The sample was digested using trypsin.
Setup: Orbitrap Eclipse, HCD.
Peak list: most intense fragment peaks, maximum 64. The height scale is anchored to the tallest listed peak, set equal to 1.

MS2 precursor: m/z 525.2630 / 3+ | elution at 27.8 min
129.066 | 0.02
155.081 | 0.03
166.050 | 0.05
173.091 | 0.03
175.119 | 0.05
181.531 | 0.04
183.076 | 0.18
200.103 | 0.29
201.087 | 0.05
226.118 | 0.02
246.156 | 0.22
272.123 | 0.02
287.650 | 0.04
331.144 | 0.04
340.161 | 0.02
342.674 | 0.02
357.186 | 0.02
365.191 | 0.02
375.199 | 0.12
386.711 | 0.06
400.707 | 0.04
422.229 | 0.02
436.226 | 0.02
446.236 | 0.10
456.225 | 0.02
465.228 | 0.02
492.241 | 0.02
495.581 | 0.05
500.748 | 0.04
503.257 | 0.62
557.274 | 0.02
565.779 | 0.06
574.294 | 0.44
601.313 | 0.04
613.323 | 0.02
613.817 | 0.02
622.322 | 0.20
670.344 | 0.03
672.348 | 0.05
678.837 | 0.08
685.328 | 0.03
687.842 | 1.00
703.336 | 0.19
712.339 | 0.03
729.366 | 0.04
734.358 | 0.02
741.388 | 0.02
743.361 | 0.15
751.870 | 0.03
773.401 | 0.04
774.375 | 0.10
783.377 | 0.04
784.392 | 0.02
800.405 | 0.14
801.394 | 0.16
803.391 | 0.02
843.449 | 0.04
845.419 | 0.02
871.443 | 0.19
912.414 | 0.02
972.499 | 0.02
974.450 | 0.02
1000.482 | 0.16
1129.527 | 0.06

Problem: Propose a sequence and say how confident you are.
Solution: AQMLREAAEAGAEAR (99%)

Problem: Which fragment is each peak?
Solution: 129.066 (internal-AG) | 173.091 (internal-EA-CO) | 175.119 (y1) | 183.076 (b2-NH3) | 200.103 (b2) | 201.087 (internal-EA) | 246.156 (y2) | 272.123 (internal-EAA) | 287.650 (y6++) | 331.144 (b3) | 357.186 (y3-H2O) | 365.191 (b6++) | 375.199 (y3) | 400.707 (b7++) | 436.226 (b8++) | 446.236 (y4) | 500.748 (b9++) | 503.257 (y5) | 565.779 (y11++) | 574.294 (y6) | 613.323 (y12-H2O++) | 622.322 (y12++) | 678.837 (y13-H2O++) | 685.328 (y7-H2O) | 687.842 (y13++) | 703.336 (y7) | 712.339 (b6-NH3) | 729.366 (b6) | 743.361 (y14-NH3++) | 751.870 (y14++) | 774.375 (y8) | 783.377 (b7-NH3) | 800.405 (b7) | 843.449 (a8) | 871.443 (b8) | 974.450 (y10) | 1000.482 (b9)

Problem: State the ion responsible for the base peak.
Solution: m/z 687.842 is identified as y13++, representing the last 13 residues (MLREAAEAGAEAR), charge 2+.

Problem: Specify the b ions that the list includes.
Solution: b2, b3, b6, b7, b8 and b9.